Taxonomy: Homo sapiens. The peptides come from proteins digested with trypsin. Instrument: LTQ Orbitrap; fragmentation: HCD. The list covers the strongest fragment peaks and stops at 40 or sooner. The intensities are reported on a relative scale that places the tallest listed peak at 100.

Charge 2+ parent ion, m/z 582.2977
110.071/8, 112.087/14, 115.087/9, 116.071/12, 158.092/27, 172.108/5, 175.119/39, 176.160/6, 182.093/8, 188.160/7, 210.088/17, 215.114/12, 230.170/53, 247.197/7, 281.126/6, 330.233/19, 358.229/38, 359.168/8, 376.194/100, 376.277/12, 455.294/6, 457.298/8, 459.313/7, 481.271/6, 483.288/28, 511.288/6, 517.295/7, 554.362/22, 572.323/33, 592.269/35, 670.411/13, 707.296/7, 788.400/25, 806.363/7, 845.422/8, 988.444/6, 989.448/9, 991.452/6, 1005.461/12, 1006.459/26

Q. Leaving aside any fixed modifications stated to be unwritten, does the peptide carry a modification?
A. Yes, it bears a TMT 6/10/11-plex tag on the N-terminus.

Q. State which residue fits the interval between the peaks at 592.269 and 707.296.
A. Gap: 115.027 | Match: aspartate (D) | Residue mass: 115.027

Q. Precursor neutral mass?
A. 1162.581 Da = 2 × (m/z − 1.00728).

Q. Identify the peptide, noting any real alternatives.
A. {"[TMT6plex]-QVDTDGSGR": 0.99}

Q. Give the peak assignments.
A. y4 at 376.194 | cleaved tag at 230.170 | y1 at 175.119 | b1 at 358.229 | y6 at 592.269 | b3 at 572.323 | y1-NH3 at 158.092 | b5 at 788.400 | a1 at 330.233 | immonium R-NH3 at 112.087 | y2-NH3 at 215.114 | y4-NH3 at 359.168 | b2 at 457.298 | b6 at 845.422 | y7 at 707.296 | y8 at 806.363